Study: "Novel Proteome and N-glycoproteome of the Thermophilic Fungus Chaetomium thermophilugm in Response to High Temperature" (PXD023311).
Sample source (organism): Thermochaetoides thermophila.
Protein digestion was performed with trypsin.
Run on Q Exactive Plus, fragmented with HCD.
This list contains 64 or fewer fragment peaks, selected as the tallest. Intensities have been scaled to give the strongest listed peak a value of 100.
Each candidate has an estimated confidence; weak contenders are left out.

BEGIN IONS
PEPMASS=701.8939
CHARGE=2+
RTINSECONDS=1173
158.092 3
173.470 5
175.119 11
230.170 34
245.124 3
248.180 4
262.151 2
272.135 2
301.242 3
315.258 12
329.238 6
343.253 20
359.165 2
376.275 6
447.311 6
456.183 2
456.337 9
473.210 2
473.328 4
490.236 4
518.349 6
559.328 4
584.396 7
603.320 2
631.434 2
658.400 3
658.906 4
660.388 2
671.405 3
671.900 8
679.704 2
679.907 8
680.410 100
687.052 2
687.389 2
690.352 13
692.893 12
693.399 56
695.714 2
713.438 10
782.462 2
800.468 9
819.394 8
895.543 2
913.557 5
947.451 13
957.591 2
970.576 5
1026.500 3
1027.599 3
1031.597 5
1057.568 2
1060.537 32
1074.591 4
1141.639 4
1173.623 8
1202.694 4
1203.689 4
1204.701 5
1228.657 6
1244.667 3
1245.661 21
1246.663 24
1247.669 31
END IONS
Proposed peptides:
1) (tmt)-ILQESLGGNSR: 0.99
PTMs: a TMT 6/10/11-plex tag on the N-terminus
Chemical formula: C56[13C]4H104N17[15N]O20
Monoisotopic mass: 1401.7779 Da
Precursor mass error: -3.3 ppm
Explained intensity: 39%
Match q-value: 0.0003
Protein: Kinesin-like protein (CTHT_0034320, G0S663)
Protein's organism: Chaetomium thermophilum
Observed mass: 1401.773 Da
Peak assignments: 230.170: tag ion | 1060.537: y10 | 343.253: b1 | 690.352: y7 | 947.451: y9 | 692.893: prec-H2O++ | 315.258: a1 | 175.119: y1 | 713.438: b4 | 800.468: b5 | 456.337: b2 | 819.394: y8 | 584.396: b3 | 970.576: b7 | 913.557: b6 | 490.236: y5 | 1141.639: b9 | 158.092: y1-NH3 | 1027.599: b8 | 245.124: y2-NH3 | 473.210: y5-NH3 | 603.320: y6 | 359.165: y3-NH3 | 262.151: y2 | 782.462: b5-H2O | 895.543: b6-H2O